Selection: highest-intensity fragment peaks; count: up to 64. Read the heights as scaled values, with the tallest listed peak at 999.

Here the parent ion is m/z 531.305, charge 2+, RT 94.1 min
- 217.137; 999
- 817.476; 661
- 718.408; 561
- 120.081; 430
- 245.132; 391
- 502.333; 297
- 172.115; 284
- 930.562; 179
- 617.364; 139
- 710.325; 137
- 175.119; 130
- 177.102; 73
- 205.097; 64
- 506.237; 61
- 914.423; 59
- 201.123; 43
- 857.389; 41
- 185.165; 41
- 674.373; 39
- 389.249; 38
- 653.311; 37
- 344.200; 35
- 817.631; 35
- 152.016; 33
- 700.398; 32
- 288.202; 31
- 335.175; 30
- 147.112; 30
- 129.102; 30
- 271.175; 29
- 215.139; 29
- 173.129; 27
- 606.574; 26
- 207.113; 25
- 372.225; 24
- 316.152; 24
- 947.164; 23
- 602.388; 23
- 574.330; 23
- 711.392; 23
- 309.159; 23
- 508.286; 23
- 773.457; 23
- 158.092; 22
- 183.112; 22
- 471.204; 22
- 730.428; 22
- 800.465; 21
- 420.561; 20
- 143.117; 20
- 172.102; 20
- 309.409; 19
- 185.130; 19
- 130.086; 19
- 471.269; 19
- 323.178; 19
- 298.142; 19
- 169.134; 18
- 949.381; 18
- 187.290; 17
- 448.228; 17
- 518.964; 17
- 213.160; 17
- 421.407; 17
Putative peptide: MLVTDLTLR - 99%
Modifications: none
Formula: C46H84N12O14S
Intensity explained: 66%
Backbone bonds with an ion: 8 of 8
Specificity: one end was not made by the enzyme
Stretches of unproven order: none
Peak annotations: 175.119 is y1; 288.202 is y2; 389.249 is y3; 502.333 is y4; 617.364 is y5; 718.408 is y6; 817.476 is y7; 930.562 is y8; 245.132 is b2; 344.200 is b3; 158.092 is y1-NH3; 271.175 is y2-NH3; 372.225 is y3-NH3; 700.398 is y6-H2O; 217.137 is a2; 173.129 is int VT-CO; 183.112 is int VT-H2O; 185.165 is int LV-CO; 201.123 is int VT; 213.160 is int LV; 215.139 is int LT; 298.142 is int VTD-H2O; 316.152 is int VTD

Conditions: Protease: trypsin. The mass spectrometer used was Q Exactive, with HCD as the fragmentation method.